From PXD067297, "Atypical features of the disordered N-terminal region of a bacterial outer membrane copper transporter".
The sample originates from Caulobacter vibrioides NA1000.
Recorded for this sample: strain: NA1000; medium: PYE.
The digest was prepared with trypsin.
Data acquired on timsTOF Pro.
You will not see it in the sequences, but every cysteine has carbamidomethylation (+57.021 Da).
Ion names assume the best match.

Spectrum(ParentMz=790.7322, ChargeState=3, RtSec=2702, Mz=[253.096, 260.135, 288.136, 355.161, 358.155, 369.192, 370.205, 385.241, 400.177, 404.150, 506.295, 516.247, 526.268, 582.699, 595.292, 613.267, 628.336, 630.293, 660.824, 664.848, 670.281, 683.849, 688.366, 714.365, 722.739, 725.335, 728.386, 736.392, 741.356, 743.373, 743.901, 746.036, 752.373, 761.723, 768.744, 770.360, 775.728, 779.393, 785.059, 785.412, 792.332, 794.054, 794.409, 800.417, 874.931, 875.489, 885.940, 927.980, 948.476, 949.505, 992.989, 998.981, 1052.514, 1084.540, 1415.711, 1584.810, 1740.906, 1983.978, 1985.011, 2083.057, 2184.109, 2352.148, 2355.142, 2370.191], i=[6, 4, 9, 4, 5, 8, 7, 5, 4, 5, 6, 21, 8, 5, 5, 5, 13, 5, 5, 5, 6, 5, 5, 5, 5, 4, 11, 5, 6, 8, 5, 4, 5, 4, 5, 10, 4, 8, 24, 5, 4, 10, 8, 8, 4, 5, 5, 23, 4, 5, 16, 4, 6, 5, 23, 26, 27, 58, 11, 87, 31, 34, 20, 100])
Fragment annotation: {"2370.191": "parent+", "2083.057": "y20+", "1983.978": "y19+", "2184.109": "y21+", "1740.906": "y17+", "1584.810": "y15+", "785.059": "parent-NH3+++", "927.980": "y18++", "516.247": "b4+", "628.336": "y6+", "288.136": "b2+", "369.192": "b3-H2O+", "526.268": "y10++", "743.373": "y14++", "800.417": "y8+", "670.281": "b6-NH3+", "630.293": "b5+", "613.267": "b5-NH3+", "260.135": "a2+"}
Interpretation: WTVENGVVASYIHNATAPDLGR
Probability correct: 90%
Also possible: none found
Modifications: none
Calculated monoisotopic mass: 2369.1764 Da
Precursor mass error: -0.7 ppm
Explained intensity: 59%
Source protein: Elongation factor Ts (tsf, B8GWS2)
Location: 148-169
Species: Caulobacter vibrioides
Neutral mass: 2369.175 Da
Residues the ladder does not order: G6-V7, A9-I12, H13-N14, A15-T16, A17-R22